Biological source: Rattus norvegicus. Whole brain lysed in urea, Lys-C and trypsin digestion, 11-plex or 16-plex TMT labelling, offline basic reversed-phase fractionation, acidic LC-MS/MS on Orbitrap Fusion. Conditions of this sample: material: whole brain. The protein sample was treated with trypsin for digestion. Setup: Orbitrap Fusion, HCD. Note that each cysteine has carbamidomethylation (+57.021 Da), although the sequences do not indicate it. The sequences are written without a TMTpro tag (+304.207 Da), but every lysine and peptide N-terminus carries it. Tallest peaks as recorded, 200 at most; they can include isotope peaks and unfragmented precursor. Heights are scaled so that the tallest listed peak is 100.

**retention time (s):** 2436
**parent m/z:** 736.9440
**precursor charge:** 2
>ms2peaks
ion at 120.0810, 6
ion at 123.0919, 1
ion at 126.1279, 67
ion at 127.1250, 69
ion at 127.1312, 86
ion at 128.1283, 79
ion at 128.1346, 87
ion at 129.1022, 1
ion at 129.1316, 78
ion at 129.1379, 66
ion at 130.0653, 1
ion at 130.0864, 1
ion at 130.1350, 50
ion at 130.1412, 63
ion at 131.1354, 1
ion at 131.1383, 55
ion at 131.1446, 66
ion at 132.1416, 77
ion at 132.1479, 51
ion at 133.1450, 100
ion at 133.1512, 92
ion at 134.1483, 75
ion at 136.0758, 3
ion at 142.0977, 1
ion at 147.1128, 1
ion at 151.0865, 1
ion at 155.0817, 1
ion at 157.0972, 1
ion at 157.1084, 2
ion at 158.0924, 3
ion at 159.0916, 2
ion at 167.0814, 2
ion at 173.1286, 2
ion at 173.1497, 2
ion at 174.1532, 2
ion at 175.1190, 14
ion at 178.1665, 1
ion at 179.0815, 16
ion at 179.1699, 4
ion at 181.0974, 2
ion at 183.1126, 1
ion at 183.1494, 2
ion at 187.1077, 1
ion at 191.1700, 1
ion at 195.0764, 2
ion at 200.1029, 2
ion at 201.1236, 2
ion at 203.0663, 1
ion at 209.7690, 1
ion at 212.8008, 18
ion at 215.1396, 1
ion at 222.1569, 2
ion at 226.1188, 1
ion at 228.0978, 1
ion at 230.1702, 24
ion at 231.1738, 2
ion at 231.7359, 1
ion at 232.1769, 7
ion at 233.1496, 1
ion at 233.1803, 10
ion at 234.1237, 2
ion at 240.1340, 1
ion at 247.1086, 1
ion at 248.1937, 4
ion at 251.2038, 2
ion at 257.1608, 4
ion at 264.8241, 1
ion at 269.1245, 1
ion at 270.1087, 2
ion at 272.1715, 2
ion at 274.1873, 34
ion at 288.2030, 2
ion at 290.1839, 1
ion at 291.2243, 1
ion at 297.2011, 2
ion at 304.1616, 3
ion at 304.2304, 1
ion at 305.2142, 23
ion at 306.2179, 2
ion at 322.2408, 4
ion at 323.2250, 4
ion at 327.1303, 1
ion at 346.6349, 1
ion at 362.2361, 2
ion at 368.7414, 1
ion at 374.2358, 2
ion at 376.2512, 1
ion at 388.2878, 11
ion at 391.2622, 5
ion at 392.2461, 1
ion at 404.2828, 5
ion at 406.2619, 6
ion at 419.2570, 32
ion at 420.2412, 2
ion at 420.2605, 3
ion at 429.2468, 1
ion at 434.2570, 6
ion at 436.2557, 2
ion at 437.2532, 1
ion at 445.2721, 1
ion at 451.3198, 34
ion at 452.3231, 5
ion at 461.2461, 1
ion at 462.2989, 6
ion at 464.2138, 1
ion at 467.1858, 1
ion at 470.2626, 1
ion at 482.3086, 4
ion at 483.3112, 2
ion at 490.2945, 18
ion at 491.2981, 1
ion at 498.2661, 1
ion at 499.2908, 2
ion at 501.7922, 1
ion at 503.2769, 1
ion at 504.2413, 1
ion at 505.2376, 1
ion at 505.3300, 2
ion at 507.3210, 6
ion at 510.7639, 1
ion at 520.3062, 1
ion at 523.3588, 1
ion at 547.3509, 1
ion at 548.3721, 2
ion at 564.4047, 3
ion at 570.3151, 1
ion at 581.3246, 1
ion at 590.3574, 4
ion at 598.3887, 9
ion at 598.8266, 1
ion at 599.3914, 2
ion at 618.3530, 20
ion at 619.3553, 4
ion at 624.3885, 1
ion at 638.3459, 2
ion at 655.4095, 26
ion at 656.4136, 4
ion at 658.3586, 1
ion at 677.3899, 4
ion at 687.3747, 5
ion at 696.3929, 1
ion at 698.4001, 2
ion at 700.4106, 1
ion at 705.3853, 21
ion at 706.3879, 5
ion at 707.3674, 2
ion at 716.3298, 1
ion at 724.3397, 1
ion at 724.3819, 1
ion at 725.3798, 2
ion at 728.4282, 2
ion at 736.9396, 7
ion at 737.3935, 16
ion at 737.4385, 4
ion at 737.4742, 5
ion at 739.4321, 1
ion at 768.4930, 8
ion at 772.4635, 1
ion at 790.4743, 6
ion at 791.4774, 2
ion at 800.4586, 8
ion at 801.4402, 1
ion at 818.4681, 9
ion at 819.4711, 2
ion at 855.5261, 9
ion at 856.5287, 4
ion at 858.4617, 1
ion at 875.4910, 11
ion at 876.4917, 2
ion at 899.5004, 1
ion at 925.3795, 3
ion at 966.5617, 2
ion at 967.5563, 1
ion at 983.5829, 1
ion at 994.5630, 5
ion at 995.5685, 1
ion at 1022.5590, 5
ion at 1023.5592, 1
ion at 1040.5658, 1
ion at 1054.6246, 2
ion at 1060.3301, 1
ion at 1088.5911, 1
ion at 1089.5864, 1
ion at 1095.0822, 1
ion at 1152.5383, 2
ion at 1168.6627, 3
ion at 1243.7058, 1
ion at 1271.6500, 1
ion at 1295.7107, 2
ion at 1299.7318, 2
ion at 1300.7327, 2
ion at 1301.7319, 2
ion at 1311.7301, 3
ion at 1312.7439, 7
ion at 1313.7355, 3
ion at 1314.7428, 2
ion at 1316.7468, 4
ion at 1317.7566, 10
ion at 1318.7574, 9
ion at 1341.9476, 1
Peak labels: 451.3198 -> y1 +K; 598.3887 -> y2 +F; 655.4095 -> y3 +G; 768.4930 -> y4 +L; 855.5261 -> y5 +S; 983.5829 -> y6 +Q; 1054.6246 -> y7 +A; 419.2570 -> b1 +N; 490.2945 -> b2 +A; 618.3530 -> b3 +Q; 705.3853 -> b4 +S; 818.4681 -> b5 +L; 875.4910 -> b6 +G; 1022.5590 -> b7 +F; 966.5617 -> y6-17; 687.3747 -> b4-18; 800.4586 -> b5-18; 801.4402 -> b5-17; 858.4617 -> b6-17; 391.2622 -> a1; 462.2989 -> a2; 590.3574 -> a3; 677.3899 -> a4; 790.4743 -> a5; 994.5630 -> a7; 728.4282 -> p-17^2; 736.9396 -> p^2; 173.1286 -> int SL-28; 183.1126 -> int SL-18; 200.1029 -> int AQ; 201.1236 -> int SL; 120.0810 -> imm. F; 305.2142 -> intact tag; 126.1279 -> reporter; 127.1250 -> reporter; 127.1312 -> reporter; 128.1283 -> reporter; 128.1346 -> reporter; 129.1316 -> reporter; 129.1379 -> reporter; 130.1350 -> reporter; 130.1412 -> reporter; 131.1354 -> reporter; 131.1383 -> reporter; 131.1446 -> reporter; 132.1416 -> reporter; 132.1479 -> reporter; 133.1450 -> reporter; 133.1512 -> reporter; 134.1483 -> reporter; 306.2179 -> intact tag iso1; 420.2605 -> b1 iso1; 452.3231 -> y1 iso1; 491.2981 -> b2 iso1; 599.3914 -> y2 iso1; 619.3553 -> b3 iso1; 656.4136 -> y3 iso1; 706.3879 -> b4 iso1; 737.4385 -> p^2 iso1; 791.4774 -> a5 iso1; 819.4711 -> b5 iso1; 856.5287 -> y5 iso1; 876.4917 -> b6 iso1; 995.5685 -> a7 iso1; 1023.5592 -> b7 iso1
Match: NAQSLGFK
Confidence in the match: fairly confident
Not ruled out: nothing close
PTMs: only the fixed ones | Elemental formula: C54[13C]14H111N13[15N]4O18 | Monoisotopic mass: 1471.8644 Da | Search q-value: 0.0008 | Observed mass: 1471.873 Da